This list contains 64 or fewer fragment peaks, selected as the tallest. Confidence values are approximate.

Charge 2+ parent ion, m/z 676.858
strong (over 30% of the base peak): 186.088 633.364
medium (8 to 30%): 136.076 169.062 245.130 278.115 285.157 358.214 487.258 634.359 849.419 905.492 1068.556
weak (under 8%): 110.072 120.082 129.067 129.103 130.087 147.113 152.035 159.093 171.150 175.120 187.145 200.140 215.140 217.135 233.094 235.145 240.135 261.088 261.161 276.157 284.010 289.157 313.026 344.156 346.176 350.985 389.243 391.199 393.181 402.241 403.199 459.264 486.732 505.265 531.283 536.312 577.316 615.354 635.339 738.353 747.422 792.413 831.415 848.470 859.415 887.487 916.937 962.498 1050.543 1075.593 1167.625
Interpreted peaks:
136.076	immonium Y
169.062	b2-NH3
175.120	y1
186.088	b2
285.157	b3
391.199	int. QVY
577.316	y5
747.422	y7
848.470	y8
887.487	y9-H2O
905.492	y9
1050.543	y10-H2O
1068.556	y10
1167.625	y11
Ranking:
1. GQVYGTLGGMLTR (0.99)
Modified residues: none
Elemental formula: C58H97N17O18S
Intensity explained: 29%
Cleavages seen: 7 of 12
Protein: Proteasome subunit beta type-9 (PSMB9, P28065)
Taxon: Homo sapiens
Measured neutral mass: 1351.701 Da

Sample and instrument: The specimen is from Homo sapiens. Fragmentation by HCD.